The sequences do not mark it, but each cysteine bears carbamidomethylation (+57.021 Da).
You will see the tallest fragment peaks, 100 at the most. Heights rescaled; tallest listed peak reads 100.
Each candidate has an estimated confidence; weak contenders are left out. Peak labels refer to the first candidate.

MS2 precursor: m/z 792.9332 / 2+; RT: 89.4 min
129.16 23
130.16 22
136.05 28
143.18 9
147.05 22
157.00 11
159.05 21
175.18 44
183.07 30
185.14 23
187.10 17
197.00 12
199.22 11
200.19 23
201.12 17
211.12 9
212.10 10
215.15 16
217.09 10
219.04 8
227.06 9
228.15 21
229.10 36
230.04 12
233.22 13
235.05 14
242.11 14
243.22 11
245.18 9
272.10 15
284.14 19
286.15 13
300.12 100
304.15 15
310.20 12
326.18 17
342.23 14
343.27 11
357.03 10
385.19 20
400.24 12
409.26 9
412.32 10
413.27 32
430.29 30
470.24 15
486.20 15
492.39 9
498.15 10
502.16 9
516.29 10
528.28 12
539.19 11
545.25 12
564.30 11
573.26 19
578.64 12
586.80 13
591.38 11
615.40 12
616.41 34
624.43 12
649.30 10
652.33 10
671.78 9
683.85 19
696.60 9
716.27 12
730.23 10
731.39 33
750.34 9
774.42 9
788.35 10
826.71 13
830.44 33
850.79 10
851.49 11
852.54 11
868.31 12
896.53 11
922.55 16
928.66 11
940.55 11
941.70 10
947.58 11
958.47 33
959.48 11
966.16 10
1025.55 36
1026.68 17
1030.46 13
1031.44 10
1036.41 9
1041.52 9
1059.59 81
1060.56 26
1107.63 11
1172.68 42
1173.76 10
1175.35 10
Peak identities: y1 (175.18), y4 (430.29), y5 (545.25), y6 (616.41), y7 (731.39), y8 (830.44), y9 (958.47), y10 (1059.59), y11 (1172.68), y11^2 (586.80), b2 (229.10), b3 (300.12), b4 (413.27), y2-18 (228.15), y4-18 (412.32), y5-17 (528.28), y9-18 (940.55), y10-18 (1041.52), b2-18 (211.12), a3 (272.10), y9 iso1 (959.48), y10 iso1 (1060.56), y11 iso1 (1173.76)
Top candidate: IDALLTQVDADLAAR (0.99)
Modifications: none
Formula: C68H117N19O24
Matched intensity: 39%
Bonds covered: 11 of 14
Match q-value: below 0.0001
Residues whose order the peaks leave open: I1-D2, L12-A14

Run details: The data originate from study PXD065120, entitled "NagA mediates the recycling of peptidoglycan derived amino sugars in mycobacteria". The sample was prepared from Mycolicibacterium smegmatis. Sample conditions: material: whole cells; medium: Middlebrook 7H9; time: mid-exponential phase (OD600 0.8); genotype: nagA deletion mutant. For digestion, trypsin was used. Run on Orbitrap Fusion. Fragment m/z values are accurate only to about 0.5.